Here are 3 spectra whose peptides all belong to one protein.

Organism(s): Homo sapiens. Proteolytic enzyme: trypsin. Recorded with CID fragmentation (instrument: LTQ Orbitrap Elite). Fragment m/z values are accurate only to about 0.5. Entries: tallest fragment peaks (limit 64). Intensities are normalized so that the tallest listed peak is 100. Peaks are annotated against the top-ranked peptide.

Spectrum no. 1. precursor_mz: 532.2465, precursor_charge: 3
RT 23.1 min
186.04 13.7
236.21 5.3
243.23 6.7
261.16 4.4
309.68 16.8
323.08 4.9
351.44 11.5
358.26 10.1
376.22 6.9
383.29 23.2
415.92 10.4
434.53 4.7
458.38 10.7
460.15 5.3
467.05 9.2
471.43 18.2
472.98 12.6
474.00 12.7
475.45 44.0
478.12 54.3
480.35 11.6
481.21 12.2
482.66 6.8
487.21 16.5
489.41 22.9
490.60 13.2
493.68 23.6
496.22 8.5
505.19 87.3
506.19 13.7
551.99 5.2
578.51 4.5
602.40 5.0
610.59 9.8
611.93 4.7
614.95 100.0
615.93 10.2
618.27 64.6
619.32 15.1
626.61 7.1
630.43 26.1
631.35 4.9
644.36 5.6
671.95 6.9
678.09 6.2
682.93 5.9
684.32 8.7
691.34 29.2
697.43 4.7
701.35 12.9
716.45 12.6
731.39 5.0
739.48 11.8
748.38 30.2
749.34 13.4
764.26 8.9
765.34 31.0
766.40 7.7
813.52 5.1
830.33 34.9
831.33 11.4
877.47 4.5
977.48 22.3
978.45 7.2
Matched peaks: 261.16: y2 +NK | 376.22: y3 +S[Formyl] | 505.19: y4 +E | 618.27: y5 +I | 309.68: y5^2+ | 765.34: y6 +F | 383.29: y6^2+ | 691.34: y11^2+ | 748.38: y12^2+ +N | 701.35: b6 | 351.44: b6^2+ | 830.33: b7 +E | 415.92: b7^2+ | 977.48: b8 +F | 489.41: b8^2+ | 610.59: b10^2+ +IE | 487.21: y4-H2O | 739.48: y12-H2O^2+ | 480.35: b8-H2O^2+ | 186.04: a2 | 506.19: y4 iso1 | 619.32: y5 iso1 | 766.40: y6 iso1 | 831.33: b7 iso1 | 978.45: b8 iso1
Best candidate: VNKDDEEFIES[Formyl]NK
P(correct): 0.90
Lower-ranked matches: none close

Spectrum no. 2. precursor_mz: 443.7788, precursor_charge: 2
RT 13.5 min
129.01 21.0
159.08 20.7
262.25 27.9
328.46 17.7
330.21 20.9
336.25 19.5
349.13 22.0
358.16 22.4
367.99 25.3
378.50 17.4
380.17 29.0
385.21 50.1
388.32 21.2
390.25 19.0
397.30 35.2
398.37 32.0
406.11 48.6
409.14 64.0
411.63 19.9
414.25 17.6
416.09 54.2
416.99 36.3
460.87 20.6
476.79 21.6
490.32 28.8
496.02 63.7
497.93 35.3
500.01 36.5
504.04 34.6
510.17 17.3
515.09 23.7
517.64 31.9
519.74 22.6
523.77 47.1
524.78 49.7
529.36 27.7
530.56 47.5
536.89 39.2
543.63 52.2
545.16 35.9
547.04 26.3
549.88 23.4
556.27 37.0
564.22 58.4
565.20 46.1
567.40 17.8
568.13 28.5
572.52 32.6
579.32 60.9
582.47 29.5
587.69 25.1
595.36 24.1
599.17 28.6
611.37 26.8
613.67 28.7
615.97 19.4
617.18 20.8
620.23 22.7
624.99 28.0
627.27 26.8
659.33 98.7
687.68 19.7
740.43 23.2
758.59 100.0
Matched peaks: 397.30: y3 +HLK | 496.02: y4 +V | 659.33: y5 +Y | 330.21: y5^2+ | 758.59: y6 +V | 490.32: b4 | 627.27: b5 +H | 740.43: b6 +L | 129.01: y1-H2O
Best candidate: KVYVHLK
P(correct): 0.99
Lower-ranked matches: none close

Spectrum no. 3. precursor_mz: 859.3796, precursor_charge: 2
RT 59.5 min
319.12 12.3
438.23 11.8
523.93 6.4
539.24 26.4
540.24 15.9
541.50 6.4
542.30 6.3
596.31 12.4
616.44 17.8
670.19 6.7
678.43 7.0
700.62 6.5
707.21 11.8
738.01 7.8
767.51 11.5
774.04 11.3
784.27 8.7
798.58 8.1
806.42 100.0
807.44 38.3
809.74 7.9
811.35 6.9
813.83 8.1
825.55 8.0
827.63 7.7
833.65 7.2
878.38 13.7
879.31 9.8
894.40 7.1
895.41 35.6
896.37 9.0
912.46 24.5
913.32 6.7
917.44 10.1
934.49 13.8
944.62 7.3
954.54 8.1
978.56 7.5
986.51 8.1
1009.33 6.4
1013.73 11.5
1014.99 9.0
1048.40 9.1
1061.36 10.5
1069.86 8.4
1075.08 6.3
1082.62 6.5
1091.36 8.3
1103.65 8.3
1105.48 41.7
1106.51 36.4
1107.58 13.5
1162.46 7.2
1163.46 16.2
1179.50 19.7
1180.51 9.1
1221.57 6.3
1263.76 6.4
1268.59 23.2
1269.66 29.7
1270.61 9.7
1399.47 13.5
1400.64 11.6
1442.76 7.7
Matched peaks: 438.23: y3 +MC[Carbamidomethyl]K | 539.24: y4 +T | 806.42: y7 +PGL | 934.49: y8 +Q | 1105.48: y10 +GN | 1268.59: y11 +Y | 700.62: y12^2+ +M | 774.04: y13^2+ +F | 319.12: b3 +NGF | 670.19: b6 +MYG | 784.27: b7 +N | 912.46: b8 +Q | 1009.33: b9 +P | 1179.50: b11 +GL | 917.44: y8-NH3 | 596.31: b5-NH3 | 894.40: b8-H2O | 895.41: b8-NH3 | 1162.46: b11-NH3 | 1048.40: y9 or b10-H2O | 807.44: y7 iso1 | 896.37: b8-NH3 iso1 | 913.32: b8 iso1 | 1106.51: y10 iso1 | 1180.51: b11 iso1
Best candidate: NGFMYGNQPGLTMC[Carbamidomethyl]K
P(correct): 0.99
Lower-ranked matches: none close

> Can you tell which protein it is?
Ceruloplasmin (CP, P00450).

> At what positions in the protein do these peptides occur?
KVYVHLK (104-110), NGFMYGNQPGLTMCK (624-638), VNKDDEEFIESNK (945-957).

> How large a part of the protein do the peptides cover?
Residues covered: 35; residues in the protein: 1065; coverage: 3%.